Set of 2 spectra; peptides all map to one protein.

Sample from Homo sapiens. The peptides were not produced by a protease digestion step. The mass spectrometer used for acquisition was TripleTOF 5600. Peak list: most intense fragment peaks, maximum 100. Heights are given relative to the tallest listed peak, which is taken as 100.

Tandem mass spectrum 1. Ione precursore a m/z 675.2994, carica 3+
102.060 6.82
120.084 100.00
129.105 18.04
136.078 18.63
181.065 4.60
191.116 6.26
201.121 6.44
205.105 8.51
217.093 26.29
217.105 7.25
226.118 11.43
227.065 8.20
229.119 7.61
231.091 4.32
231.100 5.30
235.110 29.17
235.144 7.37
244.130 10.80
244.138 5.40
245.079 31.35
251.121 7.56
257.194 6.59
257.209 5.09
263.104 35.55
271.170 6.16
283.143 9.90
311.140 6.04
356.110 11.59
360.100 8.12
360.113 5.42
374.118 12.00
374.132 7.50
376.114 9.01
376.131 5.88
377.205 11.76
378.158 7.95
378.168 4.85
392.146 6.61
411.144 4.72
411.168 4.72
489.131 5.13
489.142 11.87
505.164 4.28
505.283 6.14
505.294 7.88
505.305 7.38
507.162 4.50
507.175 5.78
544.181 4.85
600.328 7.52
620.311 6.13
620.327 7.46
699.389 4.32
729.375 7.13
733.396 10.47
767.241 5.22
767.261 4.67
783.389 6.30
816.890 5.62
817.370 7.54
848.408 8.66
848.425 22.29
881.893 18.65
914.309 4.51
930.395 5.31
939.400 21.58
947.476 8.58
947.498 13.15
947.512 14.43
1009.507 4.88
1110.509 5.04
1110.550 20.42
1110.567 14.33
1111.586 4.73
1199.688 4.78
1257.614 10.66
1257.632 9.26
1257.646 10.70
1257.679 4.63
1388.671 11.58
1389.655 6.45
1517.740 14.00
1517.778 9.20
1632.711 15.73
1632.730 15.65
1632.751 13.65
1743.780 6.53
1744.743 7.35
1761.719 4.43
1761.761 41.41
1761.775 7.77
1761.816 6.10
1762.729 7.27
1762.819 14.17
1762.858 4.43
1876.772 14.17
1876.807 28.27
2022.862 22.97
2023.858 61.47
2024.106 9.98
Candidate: FDEDEMFYVDLDKKET
Estimated probability: 0.99
Fragment matches: 377.205 (y3) | 505.294 (y4) | 620.327 (y5) | 733.396 (y6) | 848.425 (y7) | 947.498 (y8) | 1110.567 (y9) | 1257.632 (y10) | 1388.671 (y11) | 1517.740 (y12) | 1632.751 (y13) | 816.890 (y13^2) | 1761.775 (y14) | 1876.807 (y15) | 263.104 (b2) | 392.146 (b3) | 507.175 (b4) | 767.261 (b6) | 914.309 (b7) | 231.100 (y2-H2O) | 620.311 (y10-H2O^2) | 1743.780 (y14-H2O) | 1744.743 (y14-NH3) | 930.395 (y15-NH3^2) | 374.132 (b3-H2O) | 235.110 (a2) | 356.110 (int(EDE-H2O)) | 374.118 (int(EDE)) | 376.114 (int(DEM)) | 378.168 (int(YVD)) | 136.078 (immonium Y)

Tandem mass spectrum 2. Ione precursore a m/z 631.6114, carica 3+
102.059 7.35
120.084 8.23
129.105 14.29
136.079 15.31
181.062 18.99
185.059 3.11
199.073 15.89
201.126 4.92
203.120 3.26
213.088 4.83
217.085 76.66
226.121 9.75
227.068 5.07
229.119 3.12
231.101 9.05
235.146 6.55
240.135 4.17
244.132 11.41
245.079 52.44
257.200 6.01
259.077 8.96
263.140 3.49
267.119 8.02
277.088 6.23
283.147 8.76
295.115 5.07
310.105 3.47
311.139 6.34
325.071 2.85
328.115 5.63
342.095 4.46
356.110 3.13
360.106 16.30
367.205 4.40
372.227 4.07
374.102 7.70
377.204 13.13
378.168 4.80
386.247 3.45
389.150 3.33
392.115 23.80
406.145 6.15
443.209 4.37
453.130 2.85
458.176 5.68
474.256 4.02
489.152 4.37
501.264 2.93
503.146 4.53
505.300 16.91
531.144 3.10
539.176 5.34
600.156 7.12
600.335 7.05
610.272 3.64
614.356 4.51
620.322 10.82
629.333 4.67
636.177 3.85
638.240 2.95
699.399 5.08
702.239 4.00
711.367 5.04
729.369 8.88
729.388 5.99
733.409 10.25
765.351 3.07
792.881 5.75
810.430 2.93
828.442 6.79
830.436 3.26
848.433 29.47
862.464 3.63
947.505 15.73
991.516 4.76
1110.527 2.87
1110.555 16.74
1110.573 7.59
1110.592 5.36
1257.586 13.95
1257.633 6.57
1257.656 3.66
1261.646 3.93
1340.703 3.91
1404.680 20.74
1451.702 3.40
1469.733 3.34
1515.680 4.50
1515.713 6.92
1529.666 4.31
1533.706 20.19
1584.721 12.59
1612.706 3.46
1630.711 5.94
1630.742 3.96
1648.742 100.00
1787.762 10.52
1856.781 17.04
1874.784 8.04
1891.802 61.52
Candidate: DEDEM[Oxidation]FYVDLDKKET
Estimated probability: 0.99
Fragment matches: 377.204 (y3) | 505.300 (y4) | 620.322 (y5) | 733.409 (y6) | 367.205 (y6^2) | 848.433 (y7) | 947.505 (y8) | 474.256 (y8^2) | 1110.573 (y9) | 1257.633 (y10) | 629.333 (y10^2) | 1404.680 (y11) | 1533.706 (y12) | 1648.742 (y13) | 245.079 (b2) | 360.106 (b3) | 489.152 (b4) | 636.177 (b5) | 231.101 (y2-H2O) | 830.436 (y7-H2O) | 1515.713 (y12-H2O) | 1630.742 (y13-H2O) | 227.068 (b2-H2O) | 342.095 (b3-H2O) | 217.085 (a2) | 610.272 (prec-CH4SO^3) | 229.119 (int(DL)) | 235.146 (int(YV-CO)) | 259.077 (int(EM[Oxidation]-H2O)) | 263.140 (int(YV)) | 277.088 (int(EM[Oxidation])) | 311.139 (int(FY)) | 372.227 (int(DKK)) | 374.102 (int(DEM[Oxidation]-H2O)) | 378.168 (int(YVD)) | 392.115 (int(DEM[Oxidation])) | 458.176 (int(M[Oxidation]FY)) | 501.264 (int(DKKE))

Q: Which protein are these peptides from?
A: HLA class II histocompatibility antigen, DP alpha 1 chain (HLA-DPA1, P20036).

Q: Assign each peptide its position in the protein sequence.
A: FDEDEMFYVDLDKKET (57-72), DEDEMFYVDLDKKET (58-72).

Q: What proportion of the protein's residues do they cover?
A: 16 of the 260 residues, or 6%.